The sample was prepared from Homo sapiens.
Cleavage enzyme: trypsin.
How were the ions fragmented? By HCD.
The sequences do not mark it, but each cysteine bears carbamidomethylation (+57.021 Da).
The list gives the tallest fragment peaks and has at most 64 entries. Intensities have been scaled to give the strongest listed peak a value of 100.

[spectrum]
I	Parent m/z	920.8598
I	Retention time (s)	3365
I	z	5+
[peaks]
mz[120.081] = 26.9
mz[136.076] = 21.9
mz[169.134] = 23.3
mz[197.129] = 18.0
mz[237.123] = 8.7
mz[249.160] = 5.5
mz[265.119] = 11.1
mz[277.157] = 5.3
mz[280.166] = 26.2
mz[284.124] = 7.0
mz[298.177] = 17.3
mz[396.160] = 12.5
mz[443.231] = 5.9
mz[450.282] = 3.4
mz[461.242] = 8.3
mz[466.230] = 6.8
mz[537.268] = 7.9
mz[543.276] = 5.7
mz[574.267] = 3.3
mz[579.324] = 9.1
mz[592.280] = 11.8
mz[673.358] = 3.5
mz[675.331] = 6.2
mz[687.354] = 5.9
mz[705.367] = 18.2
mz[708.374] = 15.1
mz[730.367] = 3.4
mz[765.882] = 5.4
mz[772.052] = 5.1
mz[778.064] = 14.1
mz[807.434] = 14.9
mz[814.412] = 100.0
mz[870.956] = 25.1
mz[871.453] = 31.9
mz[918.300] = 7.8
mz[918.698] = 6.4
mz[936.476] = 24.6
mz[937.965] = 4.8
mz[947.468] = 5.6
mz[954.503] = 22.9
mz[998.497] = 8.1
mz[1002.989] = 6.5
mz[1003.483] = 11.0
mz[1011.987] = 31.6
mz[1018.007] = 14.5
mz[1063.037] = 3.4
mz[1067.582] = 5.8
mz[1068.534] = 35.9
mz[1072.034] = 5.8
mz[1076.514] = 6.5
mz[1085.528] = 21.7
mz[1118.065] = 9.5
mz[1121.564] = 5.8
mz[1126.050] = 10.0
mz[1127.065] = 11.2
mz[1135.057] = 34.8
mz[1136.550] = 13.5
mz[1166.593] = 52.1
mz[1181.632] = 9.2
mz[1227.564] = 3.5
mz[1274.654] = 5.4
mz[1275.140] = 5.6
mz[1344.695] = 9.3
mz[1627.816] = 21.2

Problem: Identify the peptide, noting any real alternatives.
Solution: EGSPLAEKDENGKYLYLDFVPVTYMLPADYNLFVEEFRK (0.99)

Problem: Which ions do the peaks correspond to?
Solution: 450.282 = y3+ +FRK; 579.324 = y4+ +E; 708.374 = y5+ +E; 807.434 = y6+ +V; 954.503 = y7+ +F; 1067.582 = y8+ +L; 1181.632 = y9+ +N; 1344.695 = y10+ +Y; 730.367 = y11++ +D; 765.882 = y12++ +A; 1627.816 = y13+ +P; 814.412 = y13++; 543.276 = y13+++; 870.956 = y14++ +L; 936.476 = y15++ +M; 1018.007 = y16++ +Y; 1068.534 = y17++ +T; 1118.065 = y18++ +V; 1166.593 = y19++ +P; 778.064 = y19+++; 1227.564 = b12+; 1011.987 = b18++; 1085.528 = b19++ +F; 1135.057 = b20++ +V; 466.230 = b5-H2O+; 537.268 = b6-H2O+; 1002.989 = b18-H2O++; 1003.483 = b18-NH3++; 1076.514 = b19-H2O++; 1126.050 = b20-H2O++; 1274.654 = b23-H2O++; 1275.140 = b23-NH3++; 169.134 = int VP-CO; 197.129 = int VP; 237.123 = int TY-CO; 249.160 = int YL-CO; 265.119 = int TY; 277.157 = int YL; 280.166 = int SPL-H2O; 284.124 = int PAD; 298.177 = int SPL; 396.160 = int TYM; 461.242 = int PVTY; 592.280 = int PVTYM; 705.367 = int PVTYML; 120.081 = imm. F; 136.076 = imm. Y; 871.453 = y14++ 13C